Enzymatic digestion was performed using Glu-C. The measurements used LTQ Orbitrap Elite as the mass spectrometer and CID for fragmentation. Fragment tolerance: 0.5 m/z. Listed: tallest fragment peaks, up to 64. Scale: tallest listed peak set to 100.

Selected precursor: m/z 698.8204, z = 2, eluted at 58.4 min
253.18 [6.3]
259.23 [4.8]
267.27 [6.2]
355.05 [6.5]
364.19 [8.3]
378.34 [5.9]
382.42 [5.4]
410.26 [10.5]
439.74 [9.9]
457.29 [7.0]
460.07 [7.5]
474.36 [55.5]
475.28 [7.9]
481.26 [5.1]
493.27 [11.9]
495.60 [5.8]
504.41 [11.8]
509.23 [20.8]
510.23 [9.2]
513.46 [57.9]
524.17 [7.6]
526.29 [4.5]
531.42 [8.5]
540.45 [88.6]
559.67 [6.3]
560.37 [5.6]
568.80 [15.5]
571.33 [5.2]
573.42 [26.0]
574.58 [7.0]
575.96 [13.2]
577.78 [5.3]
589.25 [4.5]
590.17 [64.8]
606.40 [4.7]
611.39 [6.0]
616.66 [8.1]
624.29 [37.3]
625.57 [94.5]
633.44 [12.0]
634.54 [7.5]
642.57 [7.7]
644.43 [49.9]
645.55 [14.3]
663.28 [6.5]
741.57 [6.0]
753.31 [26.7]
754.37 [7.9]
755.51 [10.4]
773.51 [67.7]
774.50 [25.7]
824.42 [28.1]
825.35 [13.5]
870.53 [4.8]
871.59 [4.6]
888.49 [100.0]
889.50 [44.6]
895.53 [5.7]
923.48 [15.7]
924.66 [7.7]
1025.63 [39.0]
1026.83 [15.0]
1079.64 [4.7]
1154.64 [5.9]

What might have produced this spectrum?
(ac)-AEEHDEAVRVAE (confident)

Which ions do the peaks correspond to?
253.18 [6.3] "?"
259.23 [4.8] "?"
267.27 [6.2] "?"
355.05 [6.5] "?"
364.19 [8.3] "?"
378.34 [5.9] "?"
382.42 [5.4] "?"
410.26 [10.5] "?"
439.74 [9.9] "?"
457.29 [7.0] "y4-17"
460.07 [7.5] "?"
474.36 [55.5] "y4"
475.28 [7.9] "y4 13C"
481.26 [5.1] "a4"
493.27 [11.9] "?"
495.60 [5.8] "?"
504.41 [11.8] "y9-18^2"
509.23 [20.8] "b4"
510.23 [9.2] "b4 13C"
513.46 [57.9] "y9^2"
524.17 [7.6] "?"
526.29 [4.5] "?"
531.42 [8.5] "?"
540.45 [88.6] "b9^2"
559.67 [6.3] "?"
560.37 [5.6] "?"
568.80 [15.5] "?"
571.33 [5.2] "?"
573.42 [26.0] "y5"
574.58 [7.0] "y5 13C"
575.96 [13.2] "?"
577.78 [5.3] "?"
589.25 [4.5] "?"
590.17 [64.8] "?"
606.40 [4.7] "b5-18"
611.39 [6.0] "?"
616.66 [8.1] "?"
624.29 [37.3] "b5"
625.57 [94.5] "b11^2"
633.44 [12.0] "y11-18^2"
634.54 [7.5] "?"
642.57 [7.7] "y11^2"
644.43 [49.9] "y6"
645.55 [14.3] "y6 13C"
663.28 [6.5] "?"
741.57 [6.0] "?"
753.31 [26.7] "b6"
754.37 [7.9] "b6 13C"
755.51 [10.4] "y7-18"
773.51 [67.7] "y7"
774.50 [25.7] "y7 13C"
824.42 [28.1] "b7"
825.35 [13.5] "b7 13C"
870.53 [4.8] "y8-18"
871.59 [4.6] "?"
888.49 [100.0] "y8"
889.50 [44.6] "y8 13C"
895.53 [5.7] "a8"
923.48 [15.7] "b8"
924.66 [7.7] "b8 13C"
1025.63 [39.0] "y9"
1026.83 [15.0] "y9 13C"
1079.64 [4.7] "b9"
1154.64 [5.9] "y10"

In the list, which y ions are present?
y4, y5, y6, y7, y8, y9, y10 and y11.

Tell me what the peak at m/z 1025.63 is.
m/z 1025.63 is identified as y9, representing the last 9 residues (HDEAVRVAE), charge 1+.